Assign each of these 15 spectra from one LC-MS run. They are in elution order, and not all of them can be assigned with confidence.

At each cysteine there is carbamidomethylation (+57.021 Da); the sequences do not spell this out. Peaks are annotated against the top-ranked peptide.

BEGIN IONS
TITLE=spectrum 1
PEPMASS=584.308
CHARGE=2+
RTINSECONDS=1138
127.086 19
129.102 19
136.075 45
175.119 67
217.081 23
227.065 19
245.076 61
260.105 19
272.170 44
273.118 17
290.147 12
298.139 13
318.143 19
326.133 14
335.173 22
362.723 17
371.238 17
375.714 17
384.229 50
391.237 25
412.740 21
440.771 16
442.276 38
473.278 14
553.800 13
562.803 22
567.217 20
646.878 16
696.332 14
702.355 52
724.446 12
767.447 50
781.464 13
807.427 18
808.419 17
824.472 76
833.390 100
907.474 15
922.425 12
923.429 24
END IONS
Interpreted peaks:
- y1 +R, 175.119
- y2 +P, 272.170
- y3 +V, 371.238
- y4 +A, 442.276
- y7 +PGK[Carbamyl], 767.447
- y7²⁺, 384.229
- y8 +G, 824.472
- y8²⁺, 412.740
- b2 +ED, 245.076
- y7-NH3²⁺, 375.714
- b2-H2O, 227.065
- b3-H2O, 326.133
- a2, 217.081
Ranking:
* EDVGPGK[Carbamyl]AVPR	probable, 90%

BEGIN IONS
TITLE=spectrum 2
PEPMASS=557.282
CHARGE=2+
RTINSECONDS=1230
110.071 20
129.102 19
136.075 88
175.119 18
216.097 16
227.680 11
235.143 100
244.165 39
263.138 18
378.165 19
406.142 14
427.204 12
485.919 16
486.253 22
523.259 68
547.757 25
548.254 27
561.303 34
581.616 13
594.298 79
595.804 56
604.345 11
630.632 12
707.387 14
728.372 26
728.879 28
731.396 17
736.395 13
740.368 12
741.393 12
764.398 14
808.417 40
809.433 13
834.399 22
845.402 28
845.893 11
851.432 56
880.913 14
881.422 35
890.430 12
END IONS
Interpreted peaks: none made
Ranking: none found

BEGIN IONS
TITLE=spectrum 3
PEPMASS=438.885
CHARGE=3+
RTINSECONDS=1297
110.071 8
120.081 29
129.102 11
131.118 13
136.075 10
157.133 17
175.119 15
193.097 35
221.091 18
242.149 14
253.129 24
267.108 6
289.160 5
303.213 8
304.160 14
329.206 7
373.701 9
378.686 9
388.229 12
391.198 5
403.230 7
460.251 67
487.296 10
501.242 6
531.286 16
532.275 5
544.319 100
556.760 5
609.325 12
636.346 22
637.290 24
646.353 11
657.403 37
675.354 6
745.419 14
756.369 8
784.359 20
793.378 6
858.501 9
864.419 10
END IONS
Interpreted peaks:
- y1 +R, 175.119
- y2 +E, 304.160
- y3 +V, 403.230
- y4 +G, 460.251
- y5 +A, 531.286
- y7 +DF, 793.378
- y8 +A, 864.419
- y9²⁺ +H, 501.242
- b6, 637.290
- b7 +F, 784.359
- y10-H2O²⁺, 556.760
- a2, 157.133
- a7, 756.369
- immonium H, 110.071
- immonium F, 120.081
Ranking:
* AIEHADFAGVER	confident, 99%

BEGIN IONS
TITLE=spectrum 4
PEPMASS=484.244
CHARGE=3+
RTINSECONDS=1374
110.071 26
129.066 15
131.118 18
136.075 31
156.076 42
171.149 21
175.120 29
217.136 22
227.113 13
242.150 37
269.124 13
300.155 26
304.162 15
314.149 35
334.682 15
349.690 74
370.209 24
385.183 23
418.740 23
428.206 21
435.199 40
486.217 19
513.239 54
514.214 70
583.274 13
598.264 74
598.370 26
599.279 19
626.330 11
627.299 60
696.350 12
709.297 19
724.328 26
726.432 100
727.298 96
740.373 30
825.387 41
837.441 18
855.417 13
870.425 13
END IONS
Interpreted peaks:
- y1 +H, 156.076
- y2 +A, 227.113
- y3 +S, 314.149
- y4 +A, 385.183
- y6 +GA, 513.239
- y7 +L, 626.330
- b5, 583.274
- b6 +L, 696.350
- b7 +E, 825.387
- a2, 171.149
- internal-LGA, 242.150
- internal-ELG, 300.155
- immonium H, 110.071
Ranking:
* VVSHCLELGAASAH	confident, 99%

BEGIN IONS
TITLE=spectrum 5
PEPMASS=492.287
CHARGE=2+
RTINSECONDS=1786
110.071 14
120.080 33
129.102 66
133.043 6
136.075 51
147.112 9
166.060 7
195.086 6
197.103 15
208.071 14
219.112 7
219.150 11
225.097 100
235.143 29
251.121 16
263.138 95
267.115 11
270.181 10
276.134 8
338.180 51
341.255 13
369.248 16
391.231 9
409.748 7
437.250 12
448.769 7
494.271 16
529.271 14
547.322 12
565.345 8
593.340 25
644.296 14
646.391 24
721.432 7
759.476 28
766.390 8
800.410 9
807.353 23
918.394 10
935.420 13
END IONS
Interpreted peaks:
- y2 +PF, 263.138
- y3 +K, 391.231
- y5 +GV, 547.322
- y6 +V, 646.391
- y7 +L, 759.476
- y8²⁺ +H, 448.769
- b2 +SH, 225.097
- b3 +L, 338.180
- b4 +V, 437.250
- b5 +G, 494.271
- b6 +V, 593.340
- b7 +K, 721.432
- b8²⁺ +P, 409.748
- a2, 197.103
- a6, 565.345
- internal-LVG, 270.181
- internal-LVGV, 369.248
- immonium H, 110.071
- immonium F, 120.080
Ranking:
* SHLVGVKPF	confident, 99%

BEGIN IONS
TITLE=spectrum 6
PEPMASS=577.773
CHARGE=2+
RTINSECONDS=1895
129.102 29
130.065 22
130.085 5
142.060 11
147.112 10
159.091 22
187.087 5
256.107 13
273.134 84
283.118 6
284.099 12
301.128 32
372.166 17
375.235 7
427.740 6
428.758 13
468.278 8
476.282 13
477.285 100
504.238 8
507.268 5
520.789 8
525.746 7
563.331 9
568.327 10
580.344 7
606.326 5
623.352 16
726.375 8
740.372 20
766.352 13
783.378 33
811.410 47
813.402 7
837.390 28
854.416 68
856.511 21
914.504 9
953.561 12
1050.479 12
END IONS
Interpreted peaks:
- y1 +K, 147.112
- y3 +GK[Carbamyl], 375.235
- y4 +T, 476.282
- y5 +F, 623.352
- y6 +C, 783.378
- y7 +A, 854.416
- b2 +NW, 301.128
- b3 +A, 372.166
- y1-H2O, 129.102
- y1-NH3, 130.085
- y5-NH3, 606.326
- y6-NH3, 766.352
- y7-NH3, 837.390
- b2-H2O, 283.118
- b2-NH3, 284.099
- a2, 273.134
- immonium W, 159.091
Ranking:
* NWACFTGK[Carbamyl]K	probable, 90%

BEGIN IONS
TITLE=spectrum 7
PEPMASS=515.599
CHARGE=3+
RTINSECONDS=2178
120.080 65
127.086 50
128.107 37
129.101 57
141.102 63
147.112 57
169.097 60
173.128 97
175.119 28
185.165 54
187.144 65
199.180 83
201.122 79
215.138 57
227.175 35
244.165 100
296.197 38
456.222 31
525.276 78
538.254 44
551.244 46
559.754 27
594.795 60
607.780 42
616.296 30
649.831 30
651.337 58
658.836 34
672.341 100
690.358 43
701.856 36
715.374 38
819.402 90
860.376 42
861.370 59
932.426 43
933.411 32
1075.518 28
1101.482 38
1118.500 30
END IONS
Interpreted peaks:
- y1 +K, 147.112
- y2 +P, 244.165
- y5 +SGH, 525.276
- y6 +F, 672.341
- y9 +CDK[Carbamyl], 1118.500
- y9²⁺, 559.754
- y10²⁺ +L, 616.296
- b2 +VT, 201.122
- y1-H2O, 129.101
- y9-NH3, 1101.482
- y9-NH3²⁺, 551.244
- y10-NH3²⁺, 607.780
- b3-H2O, 296.197
- a2, 173.128
- immonium F, 120.080
Ranking:
* VTILCDK[Carbamyl]FSGHPK	probable, 85%

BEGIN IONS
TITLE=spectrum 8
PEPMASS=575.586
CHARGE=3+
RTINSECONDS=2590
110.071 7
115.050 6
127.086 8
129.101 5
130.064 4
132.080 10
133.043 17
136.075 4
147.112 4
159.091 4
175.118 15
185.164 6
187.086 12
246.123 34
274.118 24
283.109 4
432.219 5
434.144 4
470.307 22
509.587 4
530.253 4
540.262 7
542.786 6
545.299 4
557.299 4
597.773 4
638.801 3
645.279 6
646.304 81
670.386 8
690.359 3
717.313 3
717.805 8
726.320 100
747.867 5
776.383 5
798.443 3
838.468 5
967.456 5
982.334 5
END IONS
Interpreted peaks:
- y1 +R, 175.118
- y4 +PVV, 470.307
- y6 +AE, 670.386
- y7 +Q, 798.443
- y10²⁺ +D[Cation:Na]CV, 597.773
- y11²⁺ +P, 646.304
- y12²⁺ +C, 726.320
- b2 +SW, 274.118
- b3 +C, 434.144
- y12-H2O²⁺, 717.313
- y12-NH3²⁺, 717.805
- a2, 246.123
- immonium C(cam), 133.043
- immonium W, 159.091
Ranking:
* SWCPDCVQAEPVVR and a sodium ion in place of a proton (+21.982 Da), position not fixed by the fragments	probable, 90%

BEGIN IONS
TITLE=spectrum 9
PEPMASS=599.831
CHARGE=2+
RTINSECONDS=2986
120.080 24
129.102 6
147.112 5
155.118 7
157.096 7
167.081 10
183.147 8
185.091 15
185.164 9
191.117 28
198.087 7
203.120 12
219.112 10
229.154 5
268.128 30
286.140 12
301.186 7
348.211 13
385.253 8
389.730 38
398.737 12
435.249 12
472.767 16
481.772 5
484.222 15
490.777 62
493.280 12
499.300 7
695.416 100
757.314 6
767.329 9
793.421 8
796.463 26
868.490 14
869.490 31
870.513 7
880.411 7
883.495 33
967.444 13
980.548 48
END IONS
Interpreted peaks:
- y3 +PLR, 385.253
- y4 +N, 499.300
- y6 +PV, 695.416
- y6²⁺, 348.211
- y7 +T, 796.463
- y7²⁺, 398.737
- y8 +S, 883.495
- y9 +P, 980.548
- y9²⁺, 490.777
- b2 +AF, 219.112
- y7-H2O²⁺, 389.730
- y9-H2O²⁺, 481.772
- a2, 191.117
- internal-PS-CO, 157.096
- internal-PS-H2O, 167.081
- internal-PS, 185.091
- internal-PST-H2O, 268.128
- internal-PST, 286.140
- immonium F, 120.080
Ranking:
* AFPSTPVNPLR	confident, 99%

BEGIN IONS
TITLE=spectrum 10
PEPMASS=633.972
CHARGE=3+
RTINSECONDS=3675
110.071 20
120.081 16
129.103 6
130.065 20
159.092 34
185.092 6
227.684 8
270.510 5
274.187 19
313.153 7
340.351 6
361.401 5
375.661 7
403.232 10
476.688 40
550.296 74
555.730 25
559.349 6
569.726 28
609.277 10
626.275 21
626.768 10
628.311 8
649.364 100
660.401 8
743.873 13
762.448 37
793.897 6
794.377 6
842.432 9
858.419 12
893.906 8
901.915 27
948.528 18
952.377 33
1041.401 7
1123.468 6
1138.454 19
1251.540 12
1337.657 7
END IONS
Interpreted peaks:
- y2 +VR, 274.187
- y3 +E, 403.232
- y4 +F, 550.296
- y5 +V, 649.364
- y6 +L, 762.448
- y7 +W, 948.528
- y13²⁺, 794.377
- y15²⁺ +GA, 858.419
- y16²⁺ +S, 901.915
- b2 +PS, 185.092
- b4 +GA, 313.153
- b8²⁺, 375.661
- b10 +SD, 952.377
- b10²⁺, 476.688
- b11 +W, 1138.454
- b11²⁺, 569.726
- b12 +L, 1251.540
- b12²⁺, 626.275
- immonium H, 110.071
- immonium F, 120.081
- immonium W, 159.092
Ranking:
* PSGANHGESDWLVFEVR	confident, 99%

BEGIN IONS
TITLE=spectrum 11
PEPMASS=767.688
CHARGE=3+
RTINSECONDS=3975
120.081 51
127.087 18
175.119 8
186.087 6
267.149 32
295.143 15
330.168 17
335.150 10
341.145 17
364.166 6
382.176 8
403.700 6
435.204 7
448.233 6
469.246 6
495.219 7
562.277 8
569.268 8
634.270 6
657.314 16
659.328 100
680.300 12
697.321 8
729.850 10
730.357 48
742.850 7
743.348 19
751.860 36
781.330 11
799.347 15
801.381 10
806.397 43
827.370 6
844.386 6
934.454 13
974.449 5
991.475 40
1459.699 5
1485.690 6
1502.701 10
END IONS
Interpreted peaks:
- y1 +R, 175.119
- y2 +C, 335.150
- y3 +L, 448.233
- y4 +N, 562.277
- y5 +P, 659.328
- y5²⁺, 330.168
- y6 +F, 806.397
- y6²⁺, 403.700
- y7 +Q, 934.454
- y8 +G, 991.475
- y13, 1502.701
- y13²⁺, 751.860
- b2 +FF, 295.143
- b3 +S, 382.176
- b7, 799.347
- y8-NH3, 974.449
- y13-NH3, 1485.690
- y13-H2O²⁺, 742.850
- y13-NH3²⁺, 743.348
- b3-H2O, 364.166
- b4-H2O, 435.204
- b7-H2O, 781.330
- a2, 267.149
- internal-GQ, 186.087
- internal-PGAD, 341.145
- internal-PGADK[Carbamyl]G, 569.268
- immonium F, 120.081
Ranking:
* FFSASCVPGADK[Carbamyl]GQFPNLCR	probable, 90%

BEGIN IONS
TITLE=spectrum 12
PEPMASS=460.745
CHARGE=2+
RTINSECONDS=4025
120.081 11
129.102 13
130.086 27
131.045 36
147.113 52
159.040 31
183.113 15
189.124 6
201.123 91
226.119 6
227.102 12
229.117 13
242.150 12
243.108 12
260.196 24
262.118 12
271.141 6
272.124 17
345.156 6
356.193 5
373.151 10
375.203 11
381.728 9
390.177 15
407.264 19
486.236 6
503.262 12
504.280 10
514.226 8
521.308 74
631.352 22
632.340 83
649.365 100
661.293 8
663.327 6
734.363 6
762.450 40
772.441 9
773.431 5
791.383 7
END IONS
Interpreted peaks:
- y1 +K, 147.113
- y2 +L, 260.196
- y3 +F, 407.264
- y4 +N, 521.308
- y5 +Q, 649.365
- y6 +L, 762.450
- y6²⁺, 381.728
- b1 +[Carbamyl]-D, 159.040
- b2 +L, 272.124
- b4 +QN, 514.226
- b5 +F, 661.293
- y1-H2O, 129.102
- y1-NH3, 130.086
- y4-NH3, 504.280
- y5-NH3, 632.340
- a1, 131.045
- internal-LQ, 242.150
- internal-QN, 243.108
- internal-NF, 262.118
- internal-LQN, 356.193
- internal-NFL, 375.203
- internal-QNF, 390.177
- internal-LQNF, 503.262
- immonium F, 120.081
Ranking:
* [Carbamyl]-DLQNFLK	probable, 90%

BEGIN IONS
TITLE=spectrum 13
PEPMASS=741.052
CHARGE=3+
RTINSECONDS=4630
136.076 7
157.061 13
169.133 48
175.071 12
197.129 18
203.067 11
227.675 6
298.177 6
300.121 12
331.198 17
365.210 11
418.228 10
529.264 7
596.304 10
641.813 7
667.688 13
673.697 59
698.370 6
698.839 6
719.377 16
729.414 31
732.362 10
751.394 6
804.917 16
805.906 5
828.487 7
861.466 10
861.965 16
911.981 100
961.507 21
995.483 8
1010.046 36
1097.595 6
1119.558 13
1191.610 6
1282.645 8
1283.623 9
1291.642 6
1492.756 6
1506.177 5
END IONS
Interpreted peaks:
- y3 +PSK, 331.198
- y4 +S, 418.228
- y7 +PTI, 729.414
- y7²⁺, 365.210
- y8 +V, 828.487
- y11 +GPD[Cation:Na], 1119.558
- y12 +Y, 1282.645
- y12²⁺, 641.813
- y13²⁺ +L, 698.370
- y15²⁺ +NV, 804.917
- y16²⁺ +L, 861.466
- y17²⁺ +T, 911.981
- y18²⁺ +V, 961.507
- y19²⁺ +P, 1010.046
- y19³⁺, 673.697
- b2 +SD, 203.067
- b3 +P, 300.121
- b14, 1492.756
- a2, 175.071
- internal-PV-CO, 169.133
- internal-PV, 197.129
- internal-PVT, 298.177
- immonium Y, 136.076
- y16²⁺ iso1, 861.965
Ranking:
* SDPVTLNVLYGPDVPTISPSK with a sodium ion in place of a proton (+21.982 Da) (unlocalised)	probable, 90%

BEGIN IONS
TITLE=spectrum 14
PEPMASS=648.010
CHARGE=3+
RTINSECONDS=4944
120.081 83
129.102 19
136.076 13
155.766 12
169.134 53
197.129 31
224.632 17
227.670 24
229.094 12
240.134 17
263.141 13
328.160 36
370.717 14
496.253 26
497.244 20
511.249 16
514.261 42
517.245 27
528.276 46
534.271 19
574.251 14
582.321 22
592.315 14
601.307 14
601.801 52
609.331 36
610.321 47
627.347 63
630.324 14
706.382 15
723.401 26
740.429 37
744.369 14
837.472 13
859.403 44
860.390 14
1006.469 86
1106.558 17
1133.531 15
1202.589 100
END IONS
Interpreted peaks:
- y4, 517.245
- y5 +L, 630.324
- y6 +N, 744.369
- y7 +D, 859.403
- y8 +F, 1006.469
- y10 +PV, 1202.589
- y10²⁺, 601.801
- b5, 528.276
- b6 +V, 627.347
- b7 +L, 740.429
- b8 +P, 837.472
- y1-H2O, 129.102
- y2-H2O, 240.134
- b5-NH3, 511.249
- b6-H2O, 609.331
- b6-NH3, 610.321
- b7-NH3, 723.401
- internal-PV-CO, 169.134
- internal-PV, 197.129
- internal-NN, 229.094
- internal-VNN, 328.160
- immonium F, 120.081
Ranking:
* ISVNNVLPVFDNLMQQ[Ammonia-loss]K	possible, 60%
* ISVNNVLPVFDNLMQ[Ammonia-loss]QK	unlikely, 5%
The doubt is over which residue is modified.

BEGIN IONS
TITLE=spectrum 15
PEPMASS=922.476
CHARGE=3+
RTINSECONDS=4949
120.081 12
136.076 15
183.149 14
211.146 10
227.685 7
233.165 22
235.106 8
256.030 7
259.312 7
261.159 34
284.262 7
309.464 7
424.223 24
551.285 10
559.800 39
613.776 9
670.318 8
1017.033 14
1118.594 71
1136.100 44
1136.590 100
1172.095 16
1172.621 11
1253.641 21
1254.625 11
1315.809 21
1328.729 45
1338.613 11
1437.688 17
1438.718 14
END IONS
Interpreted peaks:
- y10, 1118.594
- y10²⁺, 559.800
- y12 +PI, 1328.729
- y22²⁺, 1136.100
- b2 +LF, 261.159
- b3 +Y, 424.223
- b14, 1437.688
- y10-NH3²⁺, 551.285
- a2, 233.165
- internal-PI-CO, 183.149
- internal-PI, 211.146
- internal-YA, 235.106
- immonium F, 120.081
- immonium Y, 136.076
Ranking:
* LFYAPAAGGPEELVPIPGNTNYAILR with a sodium ion in place of a proton (+21.982 Da) (unlocalised)	possible, 40%

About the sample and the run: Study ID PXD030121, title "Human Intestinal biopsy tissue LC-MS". Material from Homo sapiens was analysed. The sample: material: colon biopsy tissue; clinical group: severe ulcerative colitis; treatment: none (no infliximab history). The sample was digested using trypsin. Fragmentation was carried out by HCD, with Orbitrap Exploris 480 as the instrument.